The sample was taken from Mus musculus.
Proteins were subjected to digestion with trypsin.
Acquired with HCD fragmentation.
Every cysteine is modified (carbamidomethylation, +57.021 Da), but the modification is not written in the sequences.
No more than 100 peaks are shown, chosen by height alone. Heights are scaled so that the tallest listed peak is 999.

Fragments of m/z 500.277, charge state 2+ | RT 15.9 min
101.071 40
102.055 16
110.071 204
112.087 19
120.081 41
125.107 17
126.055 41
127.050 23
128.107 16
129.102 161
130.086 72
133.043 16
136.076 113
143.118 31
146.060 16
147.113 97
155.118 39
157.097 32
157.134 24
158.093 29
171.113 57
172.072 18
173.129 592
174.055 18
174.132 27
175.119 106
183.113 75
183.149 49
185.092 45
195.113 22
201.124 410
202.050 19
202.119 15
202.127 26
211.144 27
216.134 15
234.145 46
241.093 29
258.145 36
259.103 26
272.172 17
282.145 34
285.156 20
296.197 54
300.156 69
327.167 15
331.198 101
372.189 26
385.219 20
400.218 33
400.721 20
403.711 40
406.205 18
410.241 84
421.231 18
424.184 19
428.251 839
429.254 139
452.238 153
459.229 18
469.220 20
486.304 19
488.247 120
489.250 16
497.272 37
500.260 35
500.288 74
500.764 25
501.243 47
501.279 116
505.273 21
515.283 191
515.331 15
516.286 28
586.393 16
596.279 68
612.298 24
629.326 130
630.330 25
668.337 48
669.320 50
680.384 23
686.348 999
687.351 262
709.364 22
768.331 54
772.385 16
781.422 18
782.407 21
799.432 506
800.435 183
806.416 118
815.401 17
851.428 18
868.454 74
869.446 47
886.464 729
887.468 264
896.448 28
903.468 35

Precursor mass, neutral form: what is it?
Multiplying (m/z − 1.00728) by 2 gives a neutral mass of 998.539 Da.

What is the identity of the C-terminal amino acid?
K (lysine).

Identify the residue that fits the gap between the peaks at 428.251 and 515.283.
Gap 87.032: serine (S), residue mass 87.032.

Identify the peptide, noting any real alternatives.
* ISIGNSPPSK	0.99

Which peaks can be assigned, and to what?
686.348 y7, 428.251 y4, 886.464 y9, 173.129 a2, 799.432 y8, 201.124 b2, 887.468 y9 M+1, 687.351 y7 M+1, 515.283 y5, 800.435 y8 M+1, 129.102 y1-18, 429.254 y4 M+1, 629.326 y6, 331.198 y3, 147.113 y1, 410.241 y4-18, 183.113 b2-18, 868.454 y9-18, 130.086 y1-17, 171.113 int. IG, 296.197 b3-18, 669.320 y7-17, 668.337 y7-18, 234.145 y2, 185.092 int. SP, 497.272 y5-18, 258.145 y5^2+, 282.145 int. SPP, 400.218 y8^2+, 157.097 int. SP-28, 143.118 int. IG-28, 241.093 int. GNS-18, 516.286 y5 M+1, 174.132 a2 M+1, 202.127 b2 M+1, 259.103 int. GNS, 372.189 int. SIGN, 630.330 y6 M+1, 612.298 y6-17, 195.113 int. PP, 782.407 y8-17, 285.156 int. IGN, 400.721 y8^2+ M+1, 172.072 int. GN, 781.422 y8-18, 216.134 y2-18